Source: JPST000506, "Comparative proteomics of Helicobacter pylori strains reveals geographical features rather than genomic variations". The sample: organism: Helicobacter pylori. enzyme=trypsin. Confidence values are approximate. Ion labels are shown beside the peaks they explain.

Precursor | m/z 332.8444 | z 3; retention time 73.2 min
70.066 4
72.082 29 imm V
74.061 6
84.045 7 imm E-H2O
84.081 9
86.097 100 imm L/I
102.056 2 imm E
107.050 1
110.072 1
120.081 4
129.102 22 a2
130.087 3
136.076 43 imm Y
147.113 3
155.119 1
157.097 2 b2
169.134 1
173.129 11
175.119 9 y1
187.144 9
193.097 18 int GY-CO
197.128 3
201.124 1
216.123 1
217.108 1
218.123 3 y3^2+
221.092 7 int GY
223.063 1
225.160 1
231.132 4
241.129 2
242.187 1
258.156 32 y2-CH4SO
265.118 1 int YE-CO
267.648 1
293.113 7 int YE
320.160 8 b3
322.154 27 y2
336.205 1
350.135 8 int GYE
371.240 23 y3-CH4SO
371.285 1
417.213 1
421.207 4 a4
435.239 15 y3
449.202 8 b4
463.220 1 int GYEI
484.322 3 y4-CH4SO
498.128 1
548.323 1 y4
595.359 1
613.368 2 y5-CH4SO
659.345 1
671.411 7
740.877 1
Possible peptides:
1) VGYEIIM[Oxidation]R - 99%
Modified residues: oxidation on M7; Formula: C44H73N11O13S; Calculated mass: 995.5110 Da; Intensity explained: 81%; Protein: Chaperonin GroEL (groEL, P42383); Residues: 435-442; Organism: Helicobacter pylori; Observed mass: 995.511 Da; Residues whose order the peaks leave open: V1-G2